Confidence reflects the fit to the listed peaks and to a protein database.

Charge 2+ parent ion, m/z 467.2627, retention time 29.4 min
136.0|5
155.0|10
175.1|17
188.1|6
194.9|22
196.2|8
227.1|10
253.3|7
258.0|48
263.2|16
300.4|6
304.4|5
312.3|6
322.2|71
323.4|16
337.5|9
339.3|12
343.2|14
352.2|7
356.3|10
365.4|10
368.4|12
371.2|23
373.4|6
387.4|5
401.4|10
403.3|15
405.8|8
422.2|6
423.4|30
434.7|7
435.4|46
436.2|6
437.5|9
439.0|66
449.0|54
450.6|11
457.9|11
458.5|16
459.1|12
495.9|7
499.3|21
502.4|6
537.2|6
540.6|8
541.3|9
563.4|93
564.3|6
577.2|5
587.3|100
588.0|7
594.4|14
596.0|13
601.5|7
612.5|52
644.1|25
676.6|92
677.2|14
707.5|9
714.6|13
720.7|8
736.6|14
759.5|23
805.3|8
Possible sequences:
1) AGEIQLFR (0.99)
PTMs: none | Monoisotopic mass: 932.5080 Da | Bonds covered: 6 of 7 | Measured neutral mass: 932.511 Da
Ions assigned: y1 (175.1), b3 (258.0), y2 (322.2), b4 (371.2), y6^2+ (403.3), y3 (435.4), precursor-H2O^2+ (458.5), b5 (499.3), y4 (563.4), y4 iso1 (564.3), b6-H2O (594.4), b6 (612.5), y5 (676.6), b7 (759.5)

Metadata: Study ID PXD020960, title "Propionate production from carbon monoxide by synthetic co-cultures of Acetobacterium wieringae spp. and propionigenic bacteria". The study's record names Acetobacterium wieringae and Anaerotignum neopropionicum DSM 3847. Conditions of this sample: strain: Acetobacterium wieringae strain JM + Anaerotignum neopropionicum DSM 3847; material: cell pellet; treatment: carbon monoxide with 20 mM acetate; medium: basal medium with 1 mM formate, 0.1 g/L yeast extract, 20 mM acetate, CO/N2/CO2 (50:30:20) headspace; time: day 4; extract: SDS lysate, in-gel trypsin digest; fraction: gel slice 1. Cleaved with trypsin. Instrument: LTQ Orbitrap; fragmentation: CID. Fragment tolerance: 0.5 m/z.